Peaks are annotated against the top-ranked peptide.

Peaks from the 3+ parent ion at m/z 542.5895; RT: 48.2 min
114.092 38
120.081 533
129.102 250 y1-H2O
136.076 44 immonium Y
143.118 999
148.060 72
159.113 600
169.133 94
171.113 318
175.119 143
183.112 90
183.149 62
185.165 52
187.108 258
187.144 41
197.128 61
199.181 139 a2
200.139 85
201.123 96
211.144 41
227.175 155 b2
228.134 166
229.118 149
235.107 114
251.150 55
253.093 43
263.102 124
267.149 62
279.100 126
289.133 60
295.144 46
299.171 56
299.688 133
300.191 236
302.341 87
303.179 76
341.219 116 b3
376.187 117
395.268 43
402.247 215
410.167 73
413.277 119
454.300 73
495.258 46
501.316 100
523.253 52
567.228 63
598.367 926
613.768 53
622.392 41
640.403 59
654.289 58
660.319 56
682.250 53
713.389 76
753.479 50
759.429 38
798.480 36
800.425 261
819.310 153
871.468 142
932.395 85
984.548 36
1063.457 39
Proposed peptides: {"LINGAC[+57.0215]VGSGDANYSK": "low, 60%"}
Measured neutral mass: 1624.747 Da

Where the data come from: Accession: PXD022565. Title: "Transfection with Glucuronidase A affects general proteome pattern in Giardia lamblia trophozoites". Sample origin: Giardia duodenalis assemblage B. Sample conditions: strain: WBC6; material: trophozoites; genotype: wild type (untransfected); medium: modified TYI-S-33. Proteins were cut into peptides with trypsin. Setup: Q Exactive HF, HCD.